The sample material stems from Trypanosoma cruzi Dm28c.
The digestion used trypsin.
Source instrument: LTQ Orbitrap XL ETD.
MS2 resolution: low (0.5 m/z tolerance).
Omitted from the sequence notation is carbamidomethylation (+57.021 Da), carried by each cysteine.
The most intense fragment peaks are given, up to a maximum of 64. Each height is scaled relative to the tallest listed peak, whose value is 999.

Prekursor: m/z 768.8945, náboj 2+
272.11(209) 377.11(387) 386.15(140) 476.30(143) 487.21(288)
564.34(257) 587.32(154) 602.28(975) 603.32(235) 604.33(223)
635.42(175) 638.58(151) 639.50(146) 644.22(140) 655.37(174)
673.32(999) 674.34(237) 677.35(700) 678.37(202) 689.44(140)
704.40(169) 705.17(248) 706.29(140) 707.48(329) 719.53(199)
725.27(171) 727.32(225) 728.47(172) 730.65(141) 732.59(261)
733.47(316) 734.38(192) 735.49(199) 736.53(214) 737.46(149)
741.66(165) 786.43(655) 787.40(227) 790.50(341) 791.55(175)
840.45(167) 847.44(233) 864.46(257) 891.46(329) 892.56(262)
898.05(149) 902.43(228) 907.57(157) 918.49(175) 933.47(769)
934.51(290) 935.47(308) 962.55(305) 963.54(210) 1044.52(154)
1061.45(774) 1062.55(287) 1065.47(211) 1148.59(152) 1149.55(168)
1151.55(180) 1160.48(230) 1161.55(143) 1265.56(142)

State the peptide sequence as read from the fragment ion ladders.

Precursor m/z = 768.8945, charge = 2+, neutral mass = 1535.774 Da.

The y series is read from the C-terminus and starts from water plus a proton (19.018):
y2 272.11: +253.09 = a gap that could be P + R
y3 386.15: +114.04 = N
y4 487.21: +101.06 = T
y5 602.28: +115.07 = D
y6 673.32: +71.04 = A
y7 786.43: +113.11 = L/I
y8 933.47: +147.04 = F
y9 1061.45: +127.98 = K/Q
y10 1160.48: +99.03 = V
From: last y ion; to: whole peptide (MH+); difference: 376.30 = an unassigned stretch

b series | from N-terminus | start H+ (1.007):
b? 377.11: +376.10 = an unassigned stretch
b? 476.30: +99.19 = V
b? 604.33: +128.03 = K/Q
b? 864.46: +260.13 = a gap that could be E + M, or F + L/I, or L/I + M(+15.99), or P + Y
b? 935.47: +71.01 = A
b? 1151.55: +216.08 = a gap that could be D + T, or E + S
b? 1265.56: +114.01 = N
MH+ minus water minus the last b ion: 253.21 = a gap that could be P + R

Combined: (376.10 Da)V(K/Q)FLADTN(253.09 Da). These steps give only the mass of each gap. Read L as L or I.

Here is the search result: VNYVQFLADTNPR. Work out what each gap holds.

- VNY: calculated 376.175, observed 376.10
- PR: calculated 253.154, observed 253.09
The whole peptide comes to 1535.773 Da, against 1535.774 measured.

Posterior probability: 0.99
Peak identities:
- 272.11: y2
- 377.11: b3
- 386.15: y3
- 476.30: b4
- 487.21: y4
- 587.32: b5-NH3
- 602.28: y5
- 603.32: y5 M+1
- 604.33: b5
- 673.32: y6
- 674.34: y6 M+1
- 719.53: y12^2+
- 786.43: y7
- 787.40: y7 M+1
- 847.44: b7-NH3
- 864.46: b7
- 918.49: b8-NH3
- 933.47: y8
- 934.51: y8 M+1
- 935.47: b8
- 1044.52: y9-NH3
- 1061.45: y9
- 1062.55: y9 M+1
- 1151.55: b10
- 1160.48: y10
- 1161.55: y10 M+1
- 1265.56: b11